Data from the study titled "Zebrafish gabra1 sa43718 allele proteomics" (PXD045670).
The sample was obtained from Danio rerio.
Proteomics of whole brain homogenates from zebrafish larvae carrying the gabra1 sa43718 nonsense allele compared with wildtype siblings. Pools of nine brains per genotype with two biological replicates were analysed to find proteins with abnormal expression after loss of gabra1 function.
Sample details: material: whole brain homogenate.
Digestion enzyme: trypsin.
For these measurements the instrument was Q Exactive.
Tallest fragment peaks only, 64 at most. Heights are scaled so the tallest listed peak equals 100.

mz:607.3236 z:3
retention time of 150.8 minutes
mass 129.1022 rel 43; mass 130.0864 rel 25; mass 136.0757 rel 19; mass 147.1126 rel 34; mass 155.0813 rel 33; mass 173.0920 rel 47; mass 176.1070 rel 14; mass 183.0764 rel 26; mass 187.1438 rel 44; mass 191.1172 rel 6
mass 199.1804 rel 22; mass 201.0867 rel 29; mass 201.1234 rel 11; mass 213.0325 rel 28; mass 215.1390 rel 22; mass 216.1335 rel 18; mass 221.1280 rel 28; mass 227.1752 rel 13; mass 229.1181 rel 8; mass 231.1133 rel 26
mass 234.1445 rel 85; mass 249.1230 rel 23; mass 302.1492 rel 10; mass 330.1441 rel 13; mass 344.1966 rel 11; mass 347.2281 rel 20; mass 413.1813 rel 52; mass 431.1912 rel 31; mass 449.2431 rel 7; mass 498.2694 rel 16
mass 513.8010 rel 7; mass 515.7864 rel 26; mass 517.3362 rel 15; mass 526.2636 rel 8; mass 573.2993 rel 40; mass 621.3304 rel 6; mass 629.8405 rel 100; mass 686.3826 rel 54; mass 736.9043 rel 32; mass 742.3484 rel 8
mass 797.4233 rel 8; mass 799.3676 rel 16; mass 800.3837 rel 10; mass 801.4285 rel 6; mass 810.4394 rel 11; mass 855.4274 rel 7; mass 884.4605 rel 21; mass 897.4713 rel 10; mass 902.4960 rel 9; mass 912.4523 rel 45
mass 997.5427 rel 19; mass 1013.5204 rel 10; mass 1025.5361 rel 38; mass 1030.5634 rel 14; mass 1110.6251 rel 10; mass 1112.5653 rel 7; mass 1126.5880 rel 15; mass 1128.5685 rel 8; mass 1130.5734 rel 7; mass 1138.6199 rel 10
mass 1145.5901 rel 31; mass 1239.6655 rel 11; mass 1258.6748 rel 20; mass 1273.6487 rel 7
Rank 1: EAFTIIDQNRDGIISK - very strong
Mods: none | Error: +0.8 ppm | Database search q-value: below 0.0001
Annotated peaks: 147.1126 (y1), 234.1445 (y2), 347.2281 (y3), 517.3362 (y5), 902.4960 (y8), 1030.5634 (y9), 515.7864 (y9^2), 1145.5901 (y10), 573.2993 (y10^2), 1258.6748 (y11), 629.8405 (y11^2), 686.3826 (y12^2), 736.9043 (y13^2), 810.4394 (y14^2), 201.0867 (b2), 129.1022 (y1-H2O), 130.0864 (y1-NH3), 216.1335 (y2-H2O), 1128.5685 (y10-NH3), 621.3304 (y11-NH3^2), 801.4285 (y14-H2O^2), 183.0764 (b2-H2O), 330.1441 (b3-H2O), 431.1912 (b4-H2O), 173.0920 (a2), 187.1438 (int. TI-CO), 199.1804 (int. II-CO), 201.1234 (int. IS), 215.1390 (int. TI), 221.1280 (int. FT-CO), 227.1752 (int. II), 229.1181 (int. ID), 231.1133 (int. FT-H2O), 249.1230 (int. FT)